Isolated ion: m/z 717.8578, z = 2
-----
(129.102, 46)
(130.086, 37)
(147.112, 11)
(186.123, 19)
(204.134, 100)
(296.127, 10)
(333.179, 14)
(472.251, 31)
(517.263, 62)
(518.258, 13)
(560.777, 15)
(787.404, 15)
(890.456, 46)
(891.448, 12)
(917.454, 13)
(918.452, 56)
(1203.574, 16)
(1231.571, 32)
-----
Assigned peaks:
147.112  y1 +K
204.134  y2 +G
333.179  y3 +E
517.263  y5 +PS
472.251  b4
787.404  b7 +PAF
918.452  b8 +M
1231.571  b11 +PSE
129.102  y1-H2O
130.086  y1-NH3
186.123  y2-H2O
890.456  a8
Possible sequences:
* LSN(+0.98)RPAFMPSEGK: low, 45%
* ISN(+0.98)RPAFMPSEGK: low, 45%
Leucine and isoleucine cannot be told apart here.

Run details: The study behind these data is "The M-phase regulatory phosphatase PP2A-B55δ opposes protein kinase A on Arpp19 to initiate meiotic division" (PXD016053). Sample from Xenopus laevis. Digestion protease: trypsin. Instrument: Q Exactive Plus.